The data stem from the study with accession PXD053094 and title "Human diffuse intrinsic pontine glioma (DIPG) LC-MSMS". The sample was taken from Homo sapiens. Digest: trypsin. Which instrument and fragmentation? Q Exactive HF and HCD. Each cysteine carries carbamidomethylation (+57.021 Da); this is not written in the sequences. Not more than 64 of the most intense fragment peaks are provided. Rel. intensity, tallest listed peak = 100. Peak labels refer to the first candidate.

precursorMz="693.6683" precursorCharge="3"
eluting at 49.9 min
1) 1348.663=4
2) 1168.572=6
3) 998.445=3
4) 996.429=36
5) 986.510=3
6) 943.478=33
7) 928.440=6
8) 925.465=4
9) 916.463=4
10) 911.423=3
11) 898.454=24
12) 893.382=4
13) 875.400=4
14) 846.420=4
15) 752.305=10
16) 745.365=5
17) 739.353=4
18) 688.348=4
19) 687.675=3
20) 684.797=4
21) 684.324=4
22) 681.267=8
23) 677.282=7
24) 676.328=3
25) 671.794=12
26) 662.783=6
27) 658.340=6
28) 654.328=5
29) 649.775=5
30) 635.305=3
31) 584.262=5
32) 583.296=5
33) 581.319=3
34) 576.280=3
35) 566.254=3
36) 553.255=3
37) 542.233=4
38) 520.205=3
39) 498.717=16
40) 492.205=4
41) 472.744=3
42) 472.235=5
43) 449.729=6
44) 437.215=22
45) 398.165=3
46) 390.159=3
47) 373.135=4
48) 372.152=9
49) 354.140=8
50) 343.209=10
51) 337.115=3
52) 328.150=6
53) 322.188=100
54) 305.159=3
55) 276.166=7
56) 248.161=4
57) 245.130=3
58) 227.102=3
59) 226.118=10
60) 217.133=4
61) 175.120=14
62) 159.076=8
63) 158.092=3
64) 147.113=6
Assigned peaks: 147.113 y1, 658.340 y6, 745.365 y7, 846.420 y8, 943.478 y9, 472.235 y9++, 1168.572 y11, 584.262 b7, 911.423 b10, 925.465 y9-H2O, 576.280 y11-NH3++, 739.353 y14-H2O++, 398.165 b5-H2O, 566.254 b7-H2O, 159.076 a2, 687.675 parent-H2O+++
Suggested sequence: EGAASPAPETPQPTSPETSPK [probable, 90%]
PTMs: none
Molecular formula: C88H139N23O35
Mass error: +1.3 ppm
Matched intensity: 19%
Bonds covered: 7 of 20
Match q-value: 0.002
Protein match: Coiled-coil domain-containing protein 9 (CCDC9, Q9Y3X0)
Residues: 372-392
Neutral mass: 2077.983 Da